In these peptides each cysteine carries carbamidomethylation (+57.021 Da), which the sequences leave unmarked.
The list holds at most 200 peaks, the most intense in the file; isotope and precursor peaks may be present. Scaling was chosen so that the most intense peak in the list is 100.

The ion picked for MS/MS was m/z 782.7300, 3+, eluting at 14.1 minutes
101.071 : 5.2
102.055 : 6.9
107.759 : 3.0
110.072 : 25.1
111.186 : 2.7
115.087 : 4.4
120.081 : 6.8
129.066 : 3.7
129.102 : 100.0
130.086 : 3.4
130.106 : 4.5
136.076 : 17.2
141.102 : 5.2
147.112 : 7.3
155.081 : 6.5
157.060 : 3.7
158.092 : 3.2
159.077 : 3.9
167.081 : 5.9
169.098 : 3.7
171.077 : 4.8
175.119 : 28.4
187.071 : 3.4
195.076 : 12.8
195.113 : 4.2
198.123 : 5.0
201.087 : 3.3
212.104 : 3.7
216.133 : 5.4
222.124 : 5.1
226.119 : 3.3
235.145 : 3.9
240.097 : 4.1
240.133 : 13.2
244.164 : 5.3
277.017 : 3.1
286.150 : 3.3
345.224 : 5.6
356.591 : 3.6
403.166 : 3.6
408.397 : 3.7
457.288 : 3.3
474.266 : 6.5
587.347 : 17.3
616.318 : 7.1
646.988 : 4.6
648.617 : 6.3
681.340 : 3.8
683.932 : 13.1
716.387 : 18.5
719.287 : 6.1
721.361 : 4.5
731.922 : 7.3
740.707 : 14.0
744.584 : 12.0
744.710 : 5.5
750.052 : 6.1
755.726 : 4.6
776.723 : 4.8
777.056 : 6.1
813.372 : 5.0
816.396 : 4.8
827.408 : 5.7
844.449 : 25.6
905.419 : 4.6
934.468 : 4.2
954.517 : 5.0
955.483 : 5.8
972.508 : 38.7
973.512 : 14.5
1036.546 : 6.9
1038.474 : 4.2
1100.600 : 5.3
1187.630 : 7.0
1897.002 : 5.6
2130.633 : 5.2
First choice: QM[Oxidation]KELQAANESKQQELEAVR
Conf.: 90%
Mods: oxidation on M2
Formula: C96H164N30O36S
Calculated mass: 2345.1645 Da
Error: +1.6 ppm
Protein: Switch-associated protein 70 (SWAP70, Q9UH65)
Residues: 340-359
Residues the ladder does not order: Q1-E10, A18-V19
Fragment annotation: 972.508 y8, 175.119 y1, 844.449 y7, 716.387 y6, 587.347 y5, 973.512 y8 iso1, 1187.630 y10, 102.055 imm E, 474.266 y4, 777.056 p-H2O(3+) iso1, 955.483 y8-NH3, 827.408 b7-H2O, 345.224 y3, 1100.600 y9, 101.071 a1, 776.723 p-H2O(3+), 212.104 b2-CH4SO, 158.092 y1-NH3

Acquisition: Organism(s): Homo sapiens. Proteome study of primary human endothelial cells and fibroblasts activated with interleukin 1-beta, fractionated into secreted, cytoplasmic and nuclear proteins to define cell type-specific inflammatory signatures. This dataset holds the cytoplasmic fraction of stimulated dermal fibroblasts only. Digestion was done with trypsin. Peptide fragmentation: HCD.